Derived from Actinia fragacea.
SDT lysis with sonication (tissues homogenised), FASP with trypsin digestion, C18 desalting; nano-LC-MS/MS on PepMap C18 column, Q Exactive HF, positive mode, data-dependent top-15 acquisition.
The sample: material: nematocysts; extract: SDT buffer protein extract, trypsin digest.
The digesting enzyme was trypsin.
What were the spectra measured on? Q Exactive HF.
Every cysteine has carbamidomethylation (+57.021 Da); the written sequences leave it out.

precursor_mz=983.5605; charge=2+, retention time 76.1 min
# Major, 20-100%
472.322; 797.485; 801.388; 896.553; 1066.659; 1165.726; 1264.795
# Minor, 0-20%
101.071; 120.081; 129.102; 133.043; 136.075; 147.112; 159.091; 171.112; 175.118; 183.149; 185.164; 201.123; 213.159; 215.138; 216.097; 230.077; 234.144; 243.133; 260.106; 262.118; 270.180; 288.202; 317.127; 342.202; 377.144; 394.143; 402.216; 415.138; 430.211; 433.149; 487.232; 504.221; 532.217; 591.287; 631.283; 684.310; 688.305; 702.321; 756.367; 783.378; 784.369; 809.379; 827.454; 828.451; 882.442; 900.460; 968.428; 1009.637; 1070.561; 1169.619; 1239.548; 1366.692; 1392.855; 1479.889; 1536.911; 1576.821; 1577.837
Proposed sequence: LGVCGSQVVGLVPLDAILR
ID confidence: 99%
Modified residues: only the fixed ones; Molecular formula: C87H152N24O25S; Precursor error: -0.8 ppm; Matched intensity: 73%; Backbone bonds with an ion: 14 of 18; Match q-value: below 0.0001; Source protein: Formimidoyltransferase-cyclodeaminase (LOC116289059, A0A6P8H8H9); Residues: 262-280; Observed mass: 1965.106 Da; Stretches of unproven order: L1-G2, P13-D15, A16-I17
Identified fragments:
  101.071 Q immonium
  133.043 C(cam) immonium
  171.112 b2
  175.118 y1
  185.164 int. LV-CO
  213.159 int. LV
  216.097 int. SQ
  260.106 int. VC
  270.180 b3
  288.202 y2
  317.127 int. GVC
  402.216 a4
  430.211 b4
  433.149 int. CGSQ
  472.322 y4
  487.232 b5
  684.310 b7-H2O
  702.321 b7
  783.378 b8-H2O
  784.369 b8-NH3
  797.485 y7
  801.388 b8
  882.442 b9-H2O
  896.553 y8
  900.460 b9
  1009.637 y9
  1066.659 y10
  1070.561 b11
  1165.726 y11
  1264.795 y12
  1392.855 y13
  1479.889 y14
  1536.911 y15